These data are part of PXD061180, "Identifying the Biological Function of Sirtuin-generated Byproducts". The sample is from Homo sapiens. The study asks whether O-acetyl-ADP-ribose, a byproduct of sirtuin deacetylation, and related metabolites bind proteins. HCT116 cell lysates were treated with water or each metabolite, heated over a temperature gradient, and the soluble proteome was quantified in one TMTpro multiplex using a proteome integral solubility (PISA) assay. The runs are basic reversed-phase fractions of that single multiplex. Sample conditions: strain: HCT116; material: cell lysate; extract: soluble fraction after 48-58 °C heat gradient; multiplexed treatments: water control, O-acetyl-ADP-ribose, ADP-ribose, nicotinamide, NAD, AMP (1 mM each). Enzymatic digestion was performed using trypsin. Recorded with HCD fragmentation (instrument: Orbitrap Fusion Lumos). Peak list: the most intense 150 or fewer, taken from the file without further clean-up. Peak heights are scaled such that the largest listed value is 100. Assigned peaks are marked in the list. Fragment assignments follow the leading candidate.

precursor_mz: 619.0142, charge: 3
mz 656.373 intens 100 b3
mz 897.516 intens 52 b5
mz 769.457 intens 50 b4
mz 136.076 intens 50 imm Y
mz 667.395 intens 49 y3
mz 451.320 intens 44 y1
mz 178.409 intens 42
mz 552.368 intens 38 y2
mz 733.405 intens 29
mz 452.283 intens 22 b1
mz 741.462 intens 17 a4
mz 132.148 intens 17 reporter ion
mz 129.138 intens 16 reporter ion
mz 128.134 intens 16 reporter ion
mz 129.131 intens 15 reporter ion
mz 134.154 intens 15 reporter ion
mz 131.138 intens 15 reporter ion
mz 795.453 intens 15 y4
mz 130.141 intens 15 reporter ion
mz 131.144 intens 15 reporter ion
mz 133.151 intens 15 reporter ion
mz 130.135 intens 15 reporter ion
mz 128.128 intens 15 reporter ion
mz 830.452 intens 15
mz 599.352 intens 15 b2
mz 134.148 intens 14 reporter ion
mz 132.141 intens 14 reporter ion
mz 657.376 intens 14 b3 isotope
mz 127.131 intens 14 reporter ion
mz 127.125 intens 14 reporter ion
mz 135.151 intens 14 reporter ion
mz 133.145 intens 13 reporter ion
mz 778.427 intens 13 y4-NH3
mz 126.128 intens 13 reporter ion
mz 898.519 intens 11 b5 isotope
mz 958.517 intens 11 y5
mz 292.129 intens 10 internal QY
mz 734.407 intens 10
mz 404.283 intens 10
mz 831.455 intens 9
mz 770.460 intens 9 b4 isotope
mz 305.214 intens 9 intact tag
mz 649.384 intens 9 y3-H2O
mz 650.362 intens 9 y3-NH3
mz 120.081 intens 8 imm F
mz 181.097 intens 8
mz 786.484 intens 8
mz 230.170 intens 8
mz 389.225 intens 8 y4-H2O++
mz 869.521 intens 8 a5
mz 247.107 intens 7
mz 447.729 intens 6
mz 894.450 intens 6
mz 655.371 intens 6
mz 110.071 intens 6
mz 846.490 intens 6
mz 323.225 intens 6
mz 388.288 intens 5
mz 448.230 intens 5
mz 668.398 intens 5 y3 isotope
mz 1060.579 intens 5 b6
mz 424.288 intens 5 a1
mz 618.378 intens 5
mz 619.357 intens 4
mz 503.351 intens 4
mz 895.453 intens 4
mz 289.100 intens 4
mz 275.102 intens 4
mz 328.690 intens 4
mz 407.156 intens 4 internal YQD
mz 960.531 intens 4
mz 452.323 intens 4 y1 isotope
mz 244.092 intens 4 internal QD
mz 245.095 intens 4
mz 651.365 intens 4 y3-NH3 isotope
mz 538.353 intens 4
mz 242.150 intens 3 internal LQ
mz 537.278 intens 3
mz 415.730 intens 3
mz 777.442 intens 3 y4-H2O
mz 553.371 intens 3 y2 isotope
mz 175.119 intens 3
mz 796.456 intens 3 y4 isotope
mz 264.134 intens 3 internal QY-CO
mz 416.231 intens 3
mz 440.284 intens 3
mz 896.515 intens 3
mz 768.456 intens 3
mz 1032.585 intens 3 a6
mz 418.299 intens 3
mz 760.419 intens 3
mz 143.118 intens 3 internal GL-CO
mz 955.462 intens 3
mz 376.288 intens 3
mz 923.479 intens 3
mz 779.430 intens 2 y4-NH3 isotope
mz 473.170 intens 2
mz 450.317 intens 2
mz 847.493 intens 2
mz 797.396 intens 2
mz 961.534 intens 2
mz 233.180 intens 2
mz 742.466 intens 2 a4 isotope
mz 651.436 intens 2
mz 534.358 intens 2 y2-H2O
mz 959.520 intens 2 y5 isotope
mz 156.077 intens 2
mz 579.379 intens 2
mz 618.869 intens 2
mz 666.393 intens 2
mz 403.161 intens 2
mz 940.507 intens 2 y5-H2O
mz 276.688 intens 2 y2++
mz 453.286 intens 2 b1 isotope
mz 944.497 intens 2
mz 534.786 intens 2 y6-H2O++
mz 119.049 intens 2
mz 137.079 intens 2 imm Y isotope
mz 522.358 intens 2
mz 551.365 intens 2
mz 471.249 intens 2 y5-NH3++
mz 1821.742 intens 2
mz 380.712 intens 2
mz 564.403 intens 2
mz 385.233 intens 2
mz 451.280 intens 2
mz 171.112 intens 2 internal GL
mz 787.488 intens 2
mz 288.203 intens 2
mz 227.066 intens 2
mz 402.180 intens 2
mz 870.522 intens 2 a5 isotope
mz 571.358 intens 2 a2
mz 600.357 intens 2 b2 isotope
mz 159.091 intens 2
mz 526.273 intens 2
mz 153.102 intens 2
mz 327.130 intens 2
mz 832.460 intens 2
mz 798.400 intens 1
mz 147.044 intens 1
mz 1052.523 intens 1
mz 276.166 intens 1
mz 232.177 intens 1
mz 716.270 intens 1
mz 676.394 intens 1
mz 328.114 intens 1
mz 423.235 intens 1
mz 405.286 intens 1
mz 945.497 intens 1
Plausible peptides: {"[TMTpro]-FFGLQYQDTK[TMTpro]": 0.99}
PTMs: a TMTpro tag on the N-terminus and a TMTpro tag on K10; Chemical formula: C75[13C]14H133N15[15N]4O23; Error: +1.9 ppm; Cleavages seen: 9 of 9; Species: Homo sapiens; Cleavage: one end was not made by the enzyme; Residues the ladder does not order: none